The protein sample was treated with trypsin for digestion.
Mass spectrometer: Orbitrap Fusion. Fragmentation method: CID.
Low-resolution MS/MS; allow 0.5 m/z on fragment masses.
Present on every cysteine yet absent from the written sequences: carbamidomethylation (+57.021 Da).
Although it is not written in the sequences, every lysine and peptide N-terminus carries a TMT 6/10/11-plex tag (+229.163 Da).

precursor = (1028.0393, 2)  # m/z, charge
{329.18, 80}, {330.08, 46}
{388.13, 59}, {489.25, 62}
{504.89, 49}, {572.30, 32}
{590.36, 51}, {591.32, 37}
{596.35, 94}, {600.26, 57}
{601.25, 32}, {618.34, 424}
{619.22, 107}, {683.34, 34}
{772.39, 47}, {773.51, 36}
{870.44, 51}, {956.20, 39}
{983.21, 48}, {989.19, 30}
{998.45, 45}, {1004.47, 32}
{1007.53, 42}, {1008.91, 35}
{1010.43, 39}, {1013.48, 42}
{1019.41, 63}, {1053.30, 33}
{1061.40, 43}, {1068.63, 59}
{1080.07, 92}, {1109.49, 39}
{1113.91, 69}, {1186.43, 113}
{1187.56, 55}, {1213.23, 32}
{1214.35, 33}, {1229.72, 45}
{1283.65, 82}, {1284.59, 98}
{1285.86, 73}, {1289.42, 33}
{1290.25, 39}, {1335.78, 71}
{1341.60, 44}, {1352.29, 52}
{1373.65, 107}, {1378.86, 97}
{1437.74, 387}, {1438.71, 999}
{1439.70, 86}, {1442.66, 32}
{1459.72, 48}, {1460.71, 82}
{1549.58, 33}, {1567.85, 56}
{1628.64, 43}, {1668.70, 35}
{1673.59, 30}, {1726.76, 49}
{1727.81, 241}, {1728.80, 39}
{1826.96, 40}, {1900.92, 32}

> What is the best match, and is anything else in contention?
SATEPGPPGYSVSPAVPGR
How sure: 99%

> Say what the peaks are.
329.18 y3 +PGR, 596.35 y6 +PAV, 683.34 y7 +S, 1283.65 y13, 1437.74 y15 +PG, 388.13 b2 +SA, 489.25 b3 +T, 618.34 b4 +E, 772.39 b6 +PG, 1459.72 b13, 1726.76 b16 +PAV, 600.26 b4-H2O, 1442.66 b13-NH3, 590.36 a4, 1186.43 b10 or y12, 619.22 b4+i

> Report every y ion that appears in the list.
y3, y6, y7, y13 and y15.